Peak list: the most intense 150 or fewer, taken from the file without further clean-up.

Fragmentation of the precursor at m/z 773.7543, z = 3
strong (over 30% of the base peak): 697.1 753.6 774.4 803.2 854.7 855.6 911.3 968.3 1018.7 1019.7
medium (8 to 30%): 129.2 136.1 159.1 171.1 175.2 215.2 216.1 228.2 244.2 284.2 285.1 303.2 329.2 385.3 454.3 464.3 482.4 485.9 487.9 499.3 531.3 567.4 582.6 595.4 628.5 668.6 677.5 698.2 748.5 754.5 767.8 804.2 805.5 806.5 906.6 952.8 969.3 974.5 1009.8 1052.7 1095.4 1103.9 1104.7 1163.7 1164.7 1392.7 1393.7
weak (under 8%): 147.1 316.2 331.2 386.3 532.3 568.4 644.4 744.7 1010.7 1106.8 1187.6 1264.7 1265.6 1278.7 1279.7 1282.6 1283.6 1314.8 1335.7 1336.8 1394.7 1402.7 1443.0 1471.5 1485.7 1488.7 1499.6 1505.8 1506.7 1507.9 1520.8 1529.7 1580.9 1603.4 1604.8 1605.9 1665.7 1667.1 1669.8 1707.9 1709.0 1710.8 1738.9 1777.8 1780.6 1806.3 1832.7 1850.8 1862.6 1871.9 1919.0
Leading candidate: LGITNLCVIGGDGSLTGANLFRK
Chance of being right: 99%
Alternatives: none
Molecular formula: C101H171N29O31S
Monoisotopic mass: 2318.2417 Da
Precursor mass error: -0.2 ppm
Matched intensity: 59%
Cleavages seen: 19 of 22
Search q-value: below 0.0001
Taxon: Mus musculus
Precursor neutral mass: 2318.241 Da
Assignments:
854.7  y17^2+
697.1  y14^2+
1018.7  y20^2+
753.6  y15^2+
911.3  y18^2+
968.3  y19^2+
803.2  y16^2+
906.6  y8
805.5  y7
1392.7  y14
1103.9  y22^2+
1163.7  y11
482.4  b5-17
1393.7  y14 isotope
806.5  y7 isotope
582.6  y11^2+
129.2  y1-18
284.2  b3
677.5  y5
385.3  b4
767.8  precursor-18^3+
171.1  b2
595.4  b6-17
668.6  y13^2+
748.5  y6
1164.7  y11 isotope
499.3  b5
303.2  y2
744.7  y15-18^2+
147.1  y1
1335.7  y13
1106.8  y10
1336.8  y13 isotope
1278.7  y12
1505.8  y15
1506.7  y15 isotope

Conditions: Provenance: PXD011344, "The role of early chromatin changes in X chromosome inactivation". The biological source of the sample is Mus musculus. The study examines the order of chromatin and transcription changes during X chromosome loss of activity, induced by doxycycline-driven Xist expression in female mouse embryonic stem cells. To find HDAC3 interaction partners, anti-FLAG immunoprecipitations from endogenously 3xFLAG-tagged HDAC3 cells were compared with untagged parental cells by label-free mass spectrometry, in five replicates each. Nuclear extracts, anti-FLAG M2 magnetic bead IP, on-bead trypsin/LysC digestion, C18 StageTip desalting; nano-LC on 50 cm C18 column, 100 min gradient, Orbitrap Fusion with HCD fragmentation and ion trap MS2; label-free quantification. The sample: strain: TX1072 female embryonic stem cell line or derived clone; material: embryonic stem cell nuclear extract; extract: anti-FLAG immunoprecipitation, on-bead digest. Protein digestion was performed with trypsin. Instrument = Orbitrap Fusion; fragmentation = HCD. Expect fragment mass errors of up to 0.5 m/z.